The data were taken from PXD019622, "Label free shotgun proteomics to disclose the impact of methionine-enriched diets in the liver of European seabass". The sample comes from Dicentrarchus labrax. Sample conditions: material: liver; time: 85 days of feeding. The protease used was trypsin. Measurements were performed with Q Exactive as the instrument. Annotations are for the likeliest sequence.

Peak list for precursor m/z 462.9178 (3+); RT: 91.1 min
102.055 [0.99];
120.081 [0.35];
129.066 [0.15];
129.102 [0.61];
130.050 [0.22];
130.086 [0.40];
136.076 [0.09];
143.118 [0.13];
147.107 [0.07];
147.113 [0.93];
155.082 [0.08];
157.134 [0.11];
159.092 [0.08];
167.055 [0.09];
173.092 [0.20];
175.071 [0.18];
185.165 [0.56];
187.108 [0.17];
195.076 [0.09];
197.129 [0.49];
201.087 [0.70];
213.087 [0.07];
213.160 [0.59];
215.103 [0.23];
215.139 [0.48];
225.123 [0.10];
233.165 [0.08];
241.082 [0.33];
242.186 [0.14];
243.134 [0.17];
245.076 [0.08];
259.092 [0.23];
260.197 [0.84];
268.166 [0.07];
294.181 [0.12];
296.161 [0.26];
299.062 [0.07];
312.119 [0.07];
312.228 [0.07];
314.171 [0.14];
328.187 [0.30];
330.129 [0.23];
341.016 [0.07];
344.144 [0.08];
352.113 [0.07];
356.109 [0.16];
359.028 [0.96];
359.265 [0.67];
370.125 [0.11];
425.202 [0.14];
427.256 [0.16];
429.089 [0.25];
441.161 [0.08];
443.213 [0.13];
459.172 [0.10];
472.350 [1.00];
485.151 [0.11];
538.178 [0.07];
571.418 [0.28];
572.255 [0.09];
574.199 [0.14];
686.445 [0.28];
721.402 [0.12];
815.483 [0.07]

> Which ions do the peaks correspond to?
y1 at 147.113, y2 at 260.197, y3 at 359.265, y4 at 472.350, y5 at 571.418, y6 at 686.445, y7 at 815.483, b2 at 243.134, b3 at 314.171, b4 at 443.213, b5 at 572.255, y1-H2O at 129.102, y1-NH3 at 130.086, y2-H2O at 242.186, b2-H2O at 225.123, b3-H2O at 296.161, b4-H2O at 425.202, a1 at 102.055, a2 at 215.139, int. AE-CO at 173.092, int. VL-CO at 185.165, int. DV-CO at 187.108, int. AE at 201.087, int. VL at 213.160, int. DV at 215.103, int. EE-H2O at 241.082, int. ED at 245.076, int. EE at 259.092, int. AEE-H2O at 312.119, int. VLV at 312.228, int. DVL at 328.187, int. AEE at 330.129, int. EDV at 344.144, int. DVLV at 427.256, int. AEEE at 459.172

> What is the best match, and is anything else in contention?
EIAEEEDVLVLK (prob. 0.99)

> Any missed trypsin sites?
No.